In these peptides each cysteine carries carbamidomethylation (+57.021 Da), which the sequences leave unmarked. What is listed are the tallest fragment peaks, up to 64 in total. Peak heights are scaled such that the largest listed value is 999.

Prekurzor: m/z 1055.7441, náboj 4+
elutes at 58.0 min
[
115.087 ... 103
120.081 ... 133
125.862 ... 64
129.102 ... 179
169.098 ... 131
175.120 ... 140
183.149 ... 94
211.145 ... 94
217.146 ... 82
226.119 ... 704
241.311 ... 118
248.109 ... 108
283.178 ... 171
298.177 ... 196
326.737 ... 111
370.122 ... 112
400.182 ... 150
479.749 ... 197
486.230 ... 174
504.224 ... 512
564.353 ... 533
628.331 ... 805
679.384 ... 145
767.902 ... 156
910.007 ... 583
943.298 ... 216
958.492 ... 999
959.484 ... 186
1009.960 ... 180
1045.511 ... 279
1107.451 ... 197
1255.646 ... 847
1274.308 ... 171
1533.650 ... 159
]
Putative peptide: SSPQPPEGLTEMEEEEEEEQDPGKPALPLSPEDLESLR isolated at M+1, low, 60%
Precursor neutral mass: 4218.947 Da (M+1 peak)
Ion assignments:
  175.120 y1
  958.492 y8
  479.749 y8^2
  1045.511 y9
  1255.646 y11
  628.331 y11^2
  910.007 y17^2
  400.182 b4
  169.098 internal-PA
  183.149 internal-LP-CO
  211.145 internal-LP
  226.119 internal-PQ
  283.178 internal-PGK
  298.177 internal-PLS
  564.353 internal-PGKPAL

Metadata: Sample from Homo sapiens. The proteins had been digested by trypsin. Ion dissociation was performed by HCD.